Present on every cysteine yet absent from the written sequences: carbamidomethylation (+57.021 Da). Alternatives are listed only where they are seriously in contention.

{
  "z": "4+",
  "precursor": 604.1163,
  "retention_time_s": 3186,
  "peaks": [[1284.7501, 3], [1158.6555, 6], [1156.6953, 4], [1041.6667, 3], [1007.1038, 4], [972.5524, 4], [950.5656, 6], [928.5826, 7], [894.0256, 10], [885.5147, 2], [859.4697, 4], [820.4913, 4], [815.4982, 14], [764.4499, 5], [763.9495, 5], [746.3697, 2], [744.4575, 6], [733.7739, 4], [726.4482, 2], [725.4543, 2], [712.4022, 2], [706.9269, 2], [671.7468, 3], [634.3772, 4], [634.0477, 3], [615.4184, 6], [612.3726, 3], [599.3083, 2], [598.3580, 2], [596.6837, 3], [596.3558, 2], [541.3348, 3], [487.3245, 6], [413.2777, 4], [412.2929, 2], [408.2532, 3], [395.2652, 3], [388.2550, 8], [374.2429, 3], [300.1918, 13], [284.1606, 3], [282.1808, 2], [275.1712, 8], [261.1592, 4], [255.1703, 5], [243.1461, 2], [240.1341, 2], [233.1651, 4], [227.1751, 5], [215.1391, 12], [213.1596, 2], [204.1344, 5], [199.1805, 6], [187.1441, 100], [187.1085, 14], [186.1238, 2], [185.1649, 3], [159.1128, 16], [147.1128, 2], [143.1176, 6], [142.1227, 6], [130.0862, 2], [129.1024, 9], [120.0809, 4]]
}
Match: TISVILFLNKQDLLAEKVLAGK
Confidence in the match: confident
Other candidates: none
Modified residues: none | Molecular formula: C112H193N27O31 | Monoisotopic mass: 2412.4356 Da | Error: +0.2 ppm | Protein's organism: Homo sapiens | Order taken from the database: T1-I2, S3-V4
Assigned peaks:
- 147.11: y1+
- 204.13: y2+
- 275.17: y3+
- 388.26: y4+
- 487.32: y5+
- 615.42: y6+
- 744.46: y7+
- 815.50: y8+
- 408.25: y8++
- 928.58: y9+
- 1041.67: y10+
- 1156.70: y11+
- 1284.75: y12+
- 706.93: y13++
- 763.95: y14++
- 820.49: y15++
- 894.03: y16++
- 596.36: y16+++
- 950.57: y17++
- 634.05: y17+++
- 1007.10: y18++
- 671.75: y18+++
- 733.77: y20+++
- 215.14: b2+
- 129.10: y1-H2O+
- 130.09: y1-NH3+
- 186.12: y2-H2O+
- 187.11: y2-NH3+
- 726.45: y7-H2O+
- 885.51: y16-NH3++
- 284.16: b3-H2O+
- 187.14: a2+
- 185.16: internal VI-CO
- 199.18: internal IL-CO
- 213.16: internal VI
- 227.18: internal IL
- 233.17: internal LF-CO
- 243.15: internal NK
- 261.16: internal LF
- 282.18: internal ISV-H2O
- 300.19: internal ISV
- 374.24: internal ILF
- 412.29: internal KVLA
- 413.28: internal ISVI
- 120.08: immonium F
- 634.38: y17+++ isotope
- 764.45: y14++ isotope

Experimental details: Species: Homo sapiens. Protease for the digest: trypsin. The data were collected using HCD fragmentation.